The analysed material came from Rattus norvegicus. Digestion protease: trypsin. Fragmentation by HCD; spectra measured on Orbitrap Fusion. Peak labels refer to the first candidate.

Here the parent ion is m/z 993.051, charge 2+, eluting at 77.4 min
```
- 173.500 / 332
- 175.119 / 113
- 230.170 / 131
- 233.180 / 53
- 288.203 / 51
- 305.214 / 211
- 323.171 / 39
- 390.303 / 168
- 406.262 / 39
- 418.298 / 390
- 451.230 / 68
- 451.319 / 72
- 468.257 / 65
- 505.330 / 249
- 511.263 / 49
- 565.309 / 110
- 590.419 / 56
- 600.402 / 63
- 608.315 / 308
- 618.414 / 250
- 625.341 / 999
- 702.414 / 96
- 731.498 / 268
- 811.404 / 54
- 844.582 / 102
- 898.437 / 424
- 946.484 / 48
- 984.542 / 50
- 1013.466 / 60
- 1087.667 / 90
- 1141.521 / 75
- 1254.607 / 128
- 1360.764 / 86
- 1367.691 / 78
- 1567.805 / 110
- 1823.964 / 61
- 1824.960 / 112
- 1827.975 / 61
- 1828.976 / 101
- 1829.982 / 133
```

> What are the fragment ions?
625.34: y5, 898.44: y8, 418.30: b1, 608.32: y5-NH3, 731.50: b4, 618.41: b3, 505.33: b2, 305.21: tag ion, 390.30: a1, 1254.61: y11, 175.12: y1, 1567.81: y14, 844.58: b5, 1087.67: b7, 1360.76: b10, 1367.69: y12, 1141.52: y10, 451.23: internal PPQQ, 600.40: b3-H2O, 1013.47: y9, 590.42: a3, 811.40: y7, 984.54: precursor-NH3 2+, 511.26: y4-NH3, 323.17: internal PPQ

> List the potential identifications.
1) (+304.21)-LSLLLQDSGEPPQQR [0.99]

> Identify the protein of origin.
Cadherin-15 (Cdh15, Q75NI5), residues 556 to 570.